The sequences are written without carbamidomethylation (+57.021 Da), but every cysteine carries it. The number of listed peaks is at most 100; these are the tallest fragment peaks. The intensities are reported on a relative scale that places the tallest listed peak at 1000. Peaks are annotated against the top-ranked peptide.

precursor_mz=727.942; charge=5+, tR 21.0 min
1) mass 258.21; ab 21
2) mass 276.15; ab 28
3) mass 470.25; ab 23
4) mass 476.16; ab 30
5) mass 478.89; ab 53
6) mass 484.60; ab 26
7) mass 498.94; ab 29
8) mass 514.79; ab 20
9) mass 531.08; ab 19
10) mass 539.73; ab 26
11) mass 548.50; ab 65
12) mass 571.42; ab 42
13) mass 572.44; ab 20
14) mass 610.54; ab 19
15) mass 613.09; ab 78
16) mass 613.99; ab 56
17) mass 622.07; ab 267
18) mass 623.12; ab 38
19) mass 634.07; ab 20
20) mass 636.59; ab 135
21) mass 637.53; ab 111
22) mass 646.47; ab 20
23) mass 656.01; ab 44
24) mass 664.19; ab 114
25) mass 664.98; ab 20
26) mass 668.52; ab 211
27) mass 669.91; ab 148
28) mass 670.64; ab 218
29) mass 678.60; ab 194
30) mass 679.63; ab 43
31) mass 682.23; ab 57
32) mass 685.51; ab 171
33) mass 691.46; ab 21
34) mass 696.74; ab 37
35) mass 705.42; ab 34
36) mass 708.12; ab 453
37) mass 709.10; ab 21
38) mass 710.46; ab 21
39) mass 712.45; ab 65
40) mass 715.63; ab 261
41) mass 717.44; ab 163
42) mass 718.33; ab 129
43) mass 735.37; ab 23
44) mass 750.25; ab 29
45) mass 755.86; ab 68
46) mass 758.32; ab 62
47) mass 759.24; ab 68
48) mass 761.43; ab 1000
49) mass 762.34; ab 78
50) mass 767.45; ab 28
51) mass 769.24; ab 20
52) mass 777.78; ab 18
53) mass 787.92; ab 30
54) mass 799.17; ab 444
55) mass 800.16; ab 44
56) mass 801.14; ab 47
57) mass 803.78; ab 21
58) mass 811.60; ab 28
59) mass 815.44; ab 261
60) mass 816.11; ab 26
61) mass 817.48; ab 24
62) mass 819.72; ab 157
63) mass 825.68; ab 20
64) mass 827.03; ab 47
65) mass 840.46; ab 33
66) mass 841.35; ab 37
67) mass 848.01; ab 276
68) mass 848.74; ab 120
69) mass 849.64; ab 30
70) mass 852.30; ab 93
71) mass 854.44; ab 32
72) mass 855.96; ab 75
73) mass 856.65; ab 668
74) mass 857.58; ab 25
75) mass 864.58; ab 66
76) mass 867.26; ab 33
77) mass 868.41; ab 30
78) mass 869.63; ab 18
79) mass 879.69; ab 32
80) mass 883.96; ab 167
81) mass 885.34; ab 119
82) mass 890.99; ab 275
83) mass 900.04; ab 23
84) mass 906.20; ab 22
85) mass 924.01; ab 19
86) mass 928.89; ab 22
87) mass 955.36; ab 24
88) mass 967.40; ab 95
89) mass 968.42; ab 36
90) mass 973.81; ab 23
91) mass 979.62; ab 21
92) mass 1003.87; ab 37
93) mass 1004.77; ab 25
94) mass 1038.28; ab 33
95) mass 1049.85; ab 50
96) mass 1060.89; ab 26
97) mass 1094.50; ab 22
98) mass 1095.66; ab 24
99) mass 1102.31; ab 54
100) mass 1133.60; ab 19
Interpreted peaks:
m/z 276.15: y_2 +EK
m/z 646.47: y_5 +VRD
m/z 761.43: y_6 +D
m/z 717.44: y_13^2
m/z 708.12: y_19^3
m/z 799.17: y_21^3 +LC
m/z 622.07: b_10^2
m/z 678.60: b_11^2 +L
m/z 890.99: b_15-H2O^2
m/z 762.34: y_6 13C
Candidates:
* DVMQNHLLQM(+31.99)LCLVAM(+15.99)EKPASTNSDDVRDEK: 50%
* DVM(+31.99)QNHLLQMLCLVAM(+15.99)EKPASTNSDDVRDEK: 35%
* something unlisted: 15%
The doubt is over which residue is modified.
Observed mass: 3634.674 Da

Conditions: Organism of origin: Homo sapiens. Sample conditions: strain: HEK293T; material: Flag-immunopurified G6PD from cells; genotype: G6PD site-specific acetyl-lysine K89; extract: in-gel trypsin digest of G6PD band. Protein digestion was performed with trypsin. Spectra from LTQ Orbitrap, fragmentation method CID. Low-resolution MS/MS; allow 0.5 m/z on fragment masses.